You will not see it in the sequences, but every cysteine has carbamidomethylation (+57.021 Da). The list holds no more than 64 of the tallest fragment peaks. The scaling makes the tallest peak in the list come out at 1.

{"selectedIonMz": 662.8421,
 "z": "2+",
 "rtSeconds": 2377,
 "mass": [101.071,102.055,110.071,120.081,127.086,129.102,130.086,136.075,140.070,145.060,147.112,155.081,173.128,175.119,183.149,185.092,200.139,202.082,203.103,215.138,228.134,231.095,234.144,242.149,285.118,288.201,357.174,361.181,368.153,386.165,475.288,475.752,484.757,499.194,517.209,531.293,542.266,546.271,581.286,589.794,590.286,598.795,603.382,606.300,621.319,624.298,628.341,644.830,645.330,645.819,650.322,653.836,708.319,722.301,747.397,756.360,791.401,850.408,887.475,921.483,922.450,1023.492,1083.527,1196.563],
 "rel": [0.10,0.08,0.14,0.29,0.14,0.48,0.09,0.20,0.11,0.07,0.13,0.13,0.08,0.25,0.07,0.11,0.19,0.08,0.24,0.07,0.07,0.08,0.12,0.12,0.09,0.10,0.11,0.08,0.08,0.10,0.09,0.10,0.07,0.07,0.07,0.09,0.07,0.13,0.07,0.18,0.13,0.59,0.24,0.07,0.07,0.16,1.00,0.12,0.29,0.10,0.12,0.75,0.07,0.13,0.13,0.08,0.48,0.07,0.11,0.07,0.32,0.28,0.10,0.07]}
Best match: LQDLVDKLQSK with a calcium ion in place of two protons (+37.947 Da); the site is not settled, probability 90%
Protein: Myosin-1 (Myh1, Q5SX40) | Location: 1871-1881 | Measured neutral mass: 1323.670 Da
Identified fragments:
101.071,immonium Q
129.102,y1-H2O
130.086,y1-NH3
147.112,y1
234.144,y2
242.149,b2
357.174,b3
475.288,y4
475.752,y8-H2O 2+
484.757,y8 2+
542.266,y9 2+
546.271,b9 2+
581.286,b10-NH3 2+
589.794,b10 2+
603.382,y5
606.300,y10 2+
653.836,precursor-H2O 2+
722.301,b6
756.360,y6
850.408,b7
1083.527,y9

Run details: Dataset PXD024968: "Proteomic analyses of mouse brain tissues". Organism(s): Mus musculus. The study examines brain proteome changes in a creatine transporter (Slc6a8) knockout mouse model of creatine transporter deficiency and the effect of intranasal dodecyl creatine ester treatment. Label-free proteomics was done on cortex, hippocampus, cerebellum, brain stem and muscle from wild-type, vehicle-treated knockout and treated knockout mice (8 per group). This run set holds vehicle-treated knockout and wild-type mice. Cleaved with trypsin. Acquisition details: instrument Q Exactive HF, fragmentation HCD.